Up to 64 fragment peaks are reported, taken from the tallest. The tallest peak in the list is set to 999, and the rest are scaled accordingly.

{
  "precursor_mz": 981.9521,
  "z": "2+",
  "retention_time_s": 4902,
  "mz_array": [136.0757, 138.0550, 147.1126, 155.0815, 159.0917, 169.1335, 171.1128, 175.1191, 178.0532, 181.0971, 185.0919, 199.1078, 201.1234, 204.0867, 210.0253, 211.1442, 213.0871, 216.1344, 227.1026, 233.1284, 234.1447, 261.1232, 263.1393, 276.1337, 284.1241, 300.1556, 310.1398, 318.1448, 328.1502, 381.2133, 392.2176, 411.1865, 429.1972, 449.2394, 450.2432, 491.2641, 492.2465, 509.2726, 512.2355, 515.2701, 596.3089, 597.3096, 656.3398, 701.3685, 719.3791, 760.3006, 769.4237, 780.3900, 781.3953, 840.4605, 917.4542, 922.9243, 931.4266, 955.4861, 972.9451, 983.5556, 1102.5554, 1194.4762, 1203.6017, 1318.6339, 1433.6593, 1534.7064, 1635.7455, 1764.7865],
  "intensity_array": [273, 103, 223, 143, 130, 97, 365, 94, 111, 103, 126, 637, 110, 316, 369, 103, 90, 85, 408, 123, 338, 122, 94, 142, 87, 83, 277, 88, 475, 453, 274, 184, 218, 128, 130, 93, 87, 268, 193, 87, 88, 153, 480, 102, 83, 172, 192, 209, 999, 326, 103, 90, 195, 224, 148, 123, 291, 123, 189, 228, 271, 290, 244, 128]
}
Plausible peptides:
1. TPETTDDTFDALFQFSK | 0.99
Formula: C88H127N19O32
Calculated mass: 1961.8895 Da
Error: +0.1 ppm
Bonds covered: 16 of 16
Observed mass: 1961.890 Da
Residues the ladder does not order: none
Fragment annotation: 147.1126 [y_1]; 171.1128 [a_2]; 181.0971 [b_2-H2O]; 199.1078 [b_2]; 216.1344 [y_2-H2O]; 227.1026 [internal PE]; 234.1447 [y_2]; 276.1337 [internal FQ]; 300.1556 [a_3]; 310.1398 [b_3-H2O]; 328.1502 [b_3]; 381.2133 [y_3]; 411.1865 [b_4-H2O]; 429.1972 [b_4]; 491.2641 [y_4-H2O]; 492.2465 [y_4-NH3]; 509.2726 [y_4]; 512.2355 [b_5-H2O]; 656.3398 [y_5]; 760.3006 [b_7]; 769.4237 [y_6]; 840.4605 [y_7]; 931.4266 [y_16^2]; 955.4861 [y_8]; 972.9451 [parent-H2O^2]; 1102.5554 [y_9]; 1194.4762 [b_11]; 1203.6017 [y_10]; 1318.6339 [y_11]; 1433.6593 [y_12]; 1534.7064 [y_13]; 1635.7455 [y_14]; 1764.7865 [y_15]

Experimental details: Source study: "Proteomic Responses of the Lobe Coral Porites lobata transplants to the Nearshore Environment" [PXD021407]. Species of origin: Porites lobata. The sample: material: coral fragment; extract: host S9 post-mitochondrial protein fraction, tryptic digest. The sample was digested using trypsin. Mass spectrometer: Q Exactive. Fragmentation method: HCD.